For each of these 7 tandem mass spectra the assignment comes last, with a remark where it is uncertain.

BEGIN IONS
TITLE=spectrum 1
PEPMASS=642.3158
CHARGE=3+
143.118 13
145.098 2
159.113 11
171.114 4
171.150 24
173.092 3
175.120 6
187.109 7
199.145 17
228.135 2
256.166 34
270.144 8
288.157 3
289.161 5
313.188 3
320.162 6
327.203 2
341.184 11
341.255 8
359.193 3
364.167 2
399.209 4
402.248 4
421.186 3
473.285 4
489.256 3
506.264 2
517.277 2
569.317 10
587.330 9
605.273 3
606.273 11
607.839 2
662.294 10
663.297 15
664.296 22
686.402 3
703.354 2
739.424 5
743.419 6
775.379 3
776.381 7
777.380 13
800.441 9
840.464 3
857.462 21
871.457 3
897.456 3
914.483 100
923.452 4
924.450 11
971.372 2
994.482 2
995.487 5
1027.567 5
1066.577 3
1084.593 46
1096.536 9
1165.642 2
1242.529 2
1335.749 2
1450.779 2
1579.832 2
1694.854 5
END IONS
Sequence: DNDEDRPELTGLGISHR as its M+1 isotope
Est. probability: 90%
Other contenders: nothing close
Formula: C78H126N26O31
Bonds covered: 11 of 16
Protein: Arginase (rocF, A0ABY3YWL7)
Interpreted peaks:
175.120 y1
399.209 y3
569.317 y5
739.424 y7
840.464 y8
971.372 b8
1242.529 b11
1335.749 y12
1450.779 y13
1579.832 y14
1694.854 y15

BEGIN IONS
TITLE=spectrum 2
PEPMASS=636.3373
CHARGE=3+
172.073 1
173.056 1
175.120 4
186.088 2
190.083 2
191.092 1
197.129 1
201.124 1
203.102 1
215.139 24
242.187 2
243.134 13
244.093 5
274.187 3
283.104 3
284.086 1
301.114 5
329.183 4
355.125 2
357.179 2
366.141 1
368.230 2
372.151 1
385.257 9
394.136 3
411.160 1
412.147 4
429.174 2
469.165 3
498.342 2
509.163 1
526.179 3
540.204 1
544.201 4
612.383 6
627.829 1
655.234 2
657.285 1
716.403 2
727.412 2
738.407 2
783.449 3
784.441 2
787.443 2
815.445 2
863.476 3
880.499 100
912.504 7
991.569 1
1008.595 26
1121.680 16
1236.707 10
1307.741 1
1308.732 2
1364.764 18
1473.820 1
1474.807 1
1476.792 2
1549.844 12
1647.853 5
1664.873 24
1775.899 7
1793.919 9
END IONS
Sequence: IEN[+0.9840]GQGADIKPGNNLPLR
Est. probability: 90%
Other contenders: nothing close
Formula: C81H135N25O28
Bonds covered: 14 of 17
Protein: Large ribosomal subunit protein uL2 (rplB, A0ABY3Z3Q2)
Interpreted peaks:
172.073 internal GN
173.056 internal N[+0.9840]G
175.120 y1
186.088 internal GQ
215.139 a2
242.187 internal IK
243.134 b2
244.093 internal GAD
301.114 internal N[+0.9840]GQ
357.179 internal GADI
368.230 y3-NH3
372.151 internal QGAD
385.257 y3
498.342 y4
612.383 y5
738.407 y14-NH3++
783.449 y7
863.476 y8-NH3
880.499 y8
991.569 y9-NH3
1008.595 y9
1121.680 y10
1236.707 y11
1307.741 y12
1364.764 y13
1474.807 y14-H2O
1549.844 y15
1647.853 y16-NH3
1664.873 y16
1775.899 y17-H2O
1793.919 y17

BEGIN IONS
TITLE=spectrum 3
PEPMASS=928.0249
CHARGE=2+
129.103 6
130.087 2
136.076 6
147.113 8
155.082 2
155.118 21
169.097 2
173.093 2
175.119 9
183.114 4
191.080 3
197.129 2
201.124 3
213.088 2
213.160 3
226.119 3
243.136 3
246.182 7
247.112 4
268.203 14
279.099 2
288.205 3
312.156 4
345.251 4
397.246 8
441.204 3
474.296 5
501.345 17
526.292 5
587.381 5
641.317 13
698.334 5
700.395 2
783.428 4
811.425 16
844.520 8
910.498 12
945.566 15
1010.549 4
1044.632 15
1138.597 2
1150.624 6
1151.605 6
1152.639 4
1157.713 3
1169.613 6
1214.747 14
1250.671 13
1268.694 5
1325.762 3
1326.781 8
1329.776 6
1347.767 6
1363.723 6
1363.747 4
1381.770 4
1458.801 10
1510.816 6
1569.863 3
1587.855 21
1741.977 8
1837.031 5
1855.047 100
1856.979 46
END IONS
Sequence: [+26.0157]-IKEEDGIVTGTVIEVVK
Est. probability: 85%
Other contenders: none of these, 15%
Bonds covered: 14 of 16
Protein: S1 motif domain-containing protein (SRIMR7_31195, A0ABY3Z946)
Interpreted peaks:
129.103 y1-H2O
130.087 y1-NH3
147.113 y1
183.114 internal VT-H2O
201.124 internal VT
213.160 internal IV
243.136 internal IE
246.182 y2
268.203 b2
345.251 y3
397.246 b3
474.296 y4
526.292 b4
587.381 y5
641.317 b5
698.334 b6
783.428 a7
811.425 b7
844.520 y8
910.498 b8
945.566 y9
1044.632 y10
1151.605 b11-H2O
1157.713 y11
1169.613 b11
1214.747 y12
1250.671 b12-H2O
1268.694 b12
1329.776 y13
1363.747 b13-H2O
1381.770 b13
1458.801 y14
1510.816 b14
1569.863 y15-H2O
1587.855 y15
1855.047 precursor

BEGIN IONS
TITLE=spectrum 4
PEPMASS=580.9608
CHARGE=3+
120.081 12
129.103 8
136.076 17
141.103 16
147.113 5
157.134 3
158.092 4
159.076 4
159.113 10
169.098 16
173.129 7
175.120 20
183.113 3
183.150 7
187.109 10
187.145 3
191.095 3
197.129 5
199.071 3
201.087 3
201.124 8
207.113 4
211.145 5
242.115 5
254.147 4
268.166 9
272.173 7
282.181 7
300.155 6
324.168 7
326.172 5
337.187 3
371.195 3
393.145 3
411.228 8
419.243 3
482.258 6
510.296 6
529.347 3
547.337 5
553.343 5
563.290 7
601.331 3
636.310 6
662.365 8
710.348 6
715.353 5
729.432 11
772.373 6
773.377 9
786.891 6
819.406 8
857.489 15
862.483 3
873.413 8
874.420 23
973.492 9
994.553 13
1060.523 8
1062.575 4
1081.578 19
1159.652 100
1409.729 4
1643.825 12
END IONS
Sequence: PAYDNVSHQAEQLLR
Est. probability: 99%
Other contenders: nothing close
Formula: C75H117N23O25
Bonds covered: 9 of 14
Protein: Large Ala/Glu-rich protein (SRIMR7_12445, A0ABY3YYP5)
Interpreted peaks:
136.076 imm. Y
141.103 a2
158.092 y1-NH3
169.098 b2
175.120 y1
324.168 internal VSH
371.195 internal EQL
393.145 internal YDN
529.347 y4
729.432 y6
786.891 y13++
857.489 y7
994.553 y8
1081.578 y9
1409.729 y12
1643.825 y14

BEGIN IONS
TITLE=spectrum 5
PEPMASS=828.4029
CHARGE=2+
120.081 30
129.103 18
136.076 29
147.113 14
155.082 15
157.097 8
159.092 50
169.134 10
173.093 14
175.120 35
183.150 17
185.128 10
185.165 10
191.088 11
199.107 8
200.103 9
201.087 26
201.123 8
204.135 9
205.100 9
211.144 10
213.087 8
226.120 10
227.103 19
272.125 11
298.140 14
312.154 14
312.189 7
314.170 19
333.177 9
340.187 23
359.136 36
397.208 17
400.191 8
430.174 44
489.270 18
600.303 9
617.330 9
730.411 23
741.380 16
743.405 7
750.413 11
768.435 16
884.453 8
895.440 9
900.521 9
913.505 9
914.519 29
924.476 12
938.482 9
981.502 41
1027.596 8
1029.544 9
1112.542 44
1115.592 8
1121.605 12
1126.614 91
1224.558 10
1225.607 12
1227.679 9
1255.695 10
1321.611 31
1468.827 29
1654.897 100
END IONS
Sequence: DGWAIMGSSSGGFAALK as its M+1 isotope
Est. probability: 90%
Other contenders: nothing close
Formula: C73H111N19O23S
Bonds covered: 7 of 16
Protein: Esterase (SRIMR7_26560, A0ABY3Z5X5)
Interpreted peaks:
120.081 imm. F
129.103 y1-H2O
147.113 y1
159.092 imm. W
359.136 b3
430.174 b4
750.413 y8
924.476 y10
981.502 y11
1112.542 y12

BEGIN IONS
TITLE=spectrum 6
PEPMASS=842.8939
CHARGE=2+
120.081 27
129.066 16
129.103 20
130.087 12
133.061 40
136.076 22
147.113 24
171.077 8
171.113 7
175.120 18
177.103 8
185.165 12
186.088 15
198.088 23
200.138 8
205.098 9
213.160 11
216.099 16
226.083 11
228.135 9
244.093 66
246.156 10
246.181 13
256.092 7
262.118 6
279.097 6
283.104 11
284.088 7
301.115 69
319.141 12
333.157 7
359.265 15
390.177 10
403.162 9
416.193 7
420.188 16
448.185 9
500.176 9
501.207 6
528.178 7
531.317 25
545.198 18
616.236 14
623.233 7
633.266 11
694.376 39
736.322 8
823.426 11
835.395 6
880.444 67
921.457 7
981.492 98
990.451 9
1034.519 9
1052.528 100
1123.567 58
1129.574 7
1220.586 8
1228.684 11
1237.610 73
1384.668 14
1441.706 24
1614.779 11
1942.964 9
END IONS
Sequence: N[+0.9840]QGFNAATGEYGDLVK
Est. probability: 80%
Other contenders: NQ[+0.9840]GFNAATGEYGDLVK, 15%
The peaks do not settle the modification site.
Protein: Chaperonin GroEL (groL2, A0ABY3Z609)
Interpreted peaks, taking the likeliest candidate:
120.081 imm. F
129.103 y1-H2O
130.087 y1-NH3
136.076 imm. Y
147.113 y1
177.103 internal GF-CO
185.165 internal LV-CO
186.088 internal QG
205.098 internal GF
213.160 internal LV
216.099 a2
226.083 b2-H2O
244.093 b2
246.181 y2
262.118 internal FN
283.104 b3-H2O
284.088 b3-NH3
301.115 b3
319.141 internal GFN
333.157 internal QGF
359.265 y3
390.177 internal GFNA
420.188 a4
448.185 b4
531.317 y5
545.198 b5-NH3
616.236 b6-NH3
633.266 b6
694.376 y6
823.426 y7
880.444 y8
981.492 y9
1034.519 y10-H2O
1052.528 y10
1123.567 y11
1220.586 y12-NH3
1237.610 y12
1384.668 y13
1441.706 y14

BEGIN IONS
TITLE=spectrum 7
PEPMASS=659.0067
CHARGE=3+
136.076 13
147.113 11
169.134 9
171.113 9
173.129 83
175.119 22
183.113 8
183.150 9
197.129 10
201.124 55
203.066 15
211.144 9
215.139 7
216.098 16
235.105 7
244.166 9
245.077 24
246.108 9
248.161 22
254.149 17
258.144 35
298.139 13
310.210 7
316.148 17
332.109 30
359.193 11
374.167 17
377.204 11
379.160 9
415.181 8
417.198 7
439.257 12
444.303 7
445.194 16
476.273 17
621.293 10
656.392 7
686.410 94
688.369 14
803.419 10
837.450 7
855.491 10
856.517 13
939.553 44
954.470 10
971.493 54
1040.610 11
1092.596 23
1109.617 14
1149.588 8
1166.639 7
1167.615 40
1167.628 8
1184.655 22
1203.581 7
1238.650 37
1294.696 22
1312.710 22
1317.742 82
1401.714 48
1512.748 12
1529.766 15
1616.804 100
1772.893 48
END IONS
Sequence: unidentified

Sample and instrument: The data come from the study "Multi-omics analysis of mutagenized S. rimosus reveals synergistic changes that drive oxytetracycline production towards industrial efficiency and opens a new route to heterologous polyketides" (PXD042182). Taxonomy: Streptomyces rimosus subsp. rimosus. Proteolysis: trypsin. Instrument = Q Exactive HF. Fragments with a clear isotope pattern were recalculated as singly charged ions.